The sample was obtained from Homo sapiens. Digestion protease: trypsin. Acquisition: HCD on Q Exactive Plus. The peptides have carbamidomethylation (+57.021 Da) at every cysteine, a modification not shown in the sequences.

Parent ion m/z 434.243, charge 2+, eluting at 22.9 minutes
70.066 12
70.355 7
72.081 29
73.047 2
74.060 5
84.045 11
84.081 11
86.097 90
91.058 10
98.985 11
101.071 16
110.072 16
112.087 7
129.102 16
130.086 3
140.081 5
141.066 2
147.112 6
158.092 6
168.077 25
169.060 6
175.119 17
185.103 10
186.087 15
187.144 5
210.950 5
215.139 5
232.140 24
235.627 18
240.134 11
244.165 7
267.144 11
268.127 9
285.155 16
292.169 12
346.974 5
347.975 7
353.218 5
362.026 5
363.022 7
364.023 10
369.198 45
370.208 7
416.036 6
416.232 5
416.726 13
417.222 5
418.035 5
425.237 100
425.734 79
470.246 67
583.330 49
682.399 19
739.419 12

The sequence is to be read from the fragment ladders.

The precursor ion at m/z 434.243 carries charge 2+, so its neutral mass is 866.471 Da.

y ladder (C-terminus first), start = water + proton (19.018):
y1 175.119: +156.101 = R
y2 232.140: +57.021 = G
y3 369.198: +137.058 = H
y4 470.246: +101.048 = T
y5 583.330: +113.084 = L/I
y6 682.399: +99.069 = V
y7 739.419: +57.020 = G
Beyond the last y ion, up to the whole peptide (MH+): 128.06 = Q

b series | from N-terminus | start H+ (1.007):
b2 186.087: +185.080 = tentatively A + N, or G + Q, order unknown
b3 285.155: +99.068 = V

The matched sequence, QGVLTHGR, has a theoretical mass of 866.472 Da. Telling L from I takes more than these masses.

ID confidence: near certain, 99%
Assignments: y1 (175.119); y2 (232.140); y3 (369.198); y4 (470.246); y4++ (235.627); y5 (583.330); y5++ (292.169); y6 (682.399); y7 (739.419); b2 (186.087); b3 (285.155); b2-H2O (168.077); b2-NH3 (169.060); b3-H2O (267.144); b3-NH3 (268.127); a1 (101.071); a2 (158.092); parent-H2O++ (425.237); parent-NH3++ (425.734); internal LT-CO (187.144); internal LT (215.139); immonium V (72.081); immonium T (74.060); immonium Q-NH3 (84.045); immonium L/I (86.097); immonium H (110.072); immonium R-NH3 (112.087)